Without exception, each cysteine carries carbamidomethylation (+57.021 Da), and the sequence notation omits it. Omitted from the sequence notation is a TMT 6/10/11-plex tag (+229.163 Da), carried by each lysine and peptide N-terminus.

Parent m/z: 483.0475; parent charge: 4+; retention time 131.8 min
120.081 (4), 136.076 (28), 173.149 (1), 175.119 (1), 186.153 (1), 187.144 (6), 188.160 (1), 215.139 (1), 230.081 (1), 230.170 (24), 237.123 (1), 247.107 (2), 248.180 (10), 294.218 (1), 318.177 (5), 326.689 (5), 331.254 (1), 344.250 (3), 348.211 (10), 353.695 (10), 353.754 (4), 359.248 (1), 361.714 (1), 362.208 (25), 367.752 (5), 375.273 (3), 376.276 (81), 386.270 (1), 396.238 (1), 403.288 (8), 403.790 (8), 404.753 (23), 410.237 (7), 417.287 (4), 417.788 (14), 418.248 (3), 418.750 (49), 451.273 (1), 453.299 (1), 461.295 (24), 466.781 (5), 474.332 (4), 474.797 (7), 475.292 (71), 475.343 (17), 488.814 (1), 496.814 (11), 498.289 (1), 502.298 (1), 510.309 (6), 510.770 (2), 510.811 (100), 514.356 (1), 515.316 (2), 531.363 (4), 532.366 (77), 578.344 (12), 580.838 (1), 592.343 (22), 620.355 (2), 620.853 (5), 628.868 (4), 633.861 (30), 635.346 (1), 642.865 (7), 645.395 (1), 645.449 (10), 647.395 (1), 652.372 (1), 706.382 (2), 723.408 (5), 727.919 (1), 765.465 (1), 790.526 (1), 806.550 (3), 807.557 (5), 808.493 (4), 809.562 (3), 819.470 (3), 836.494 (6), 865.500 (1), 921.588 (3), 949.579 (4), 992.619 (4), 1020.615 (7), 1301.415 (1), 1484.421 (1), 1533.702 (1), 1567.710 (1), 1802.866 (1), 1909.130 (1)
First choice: REHALLAYTLGVK - secure, 99%
Modified residues: only the fixed ones
Elemental formula: C83[13C]8H151N21[15N]2O22
Bond coverage: 12 of 12
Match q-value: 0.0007
Precursor neutral mass: 1928.161 Da
Termini: one end was not made by the enzyme
Order taken from the database: none
Peak labels: 376.276 (y1), 475.343 (y2), 532.366 (y3), 645.449 (y4), 386.270 (b1), 515.316 (b2), 652.372 (b3), 326.689 (b3^2), 723.408 (b4), 362.208 (b4^2), 836.494 (b5), 418.750 (b5^2), 949.579 (b6), 475.292 (b6^2), 1020.615 (b7), 510.811 (b7^2), 592.343 (b8^2), 642.865 (b9^2), 727.919 (b11^2), 359.248 (y1-NH3), 514.356 (y3-H2O), 498.289 (b2-NH3), 635.346 (b3-NH3), 318.177 (b3-NH3^2), 706.382 (b4-NH3), 353.695 (b4-NH3^2), 819.470 (b5-NH3), 410.237 (b5-NH3^2), 466.781 (b6-NH3^2), 502.298 (b7-NH3^2), 633.861 (b9-H2O^2), 808.493 (a5), 921.588 (a6), 992.619 (a7), 187.144 (int TL-CO), 215.139 (int TL), 136.076 (immonium Y), 230.170 (cleaved tag)

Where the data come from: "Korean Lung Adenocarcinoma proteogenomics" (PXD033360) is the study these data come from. Sample: Homo sapiens. Sample conditions: material: lung tissue; clinical group: never-smoker lung adenocarcinoma without EGFR or ALK alteration; extract: tryptic peptides, high-pH reversed-phase fraction, global proteome; fraction: 19. Proteolysis was carried out with trypsin. These are HCD spectra acquired on Q Exactive.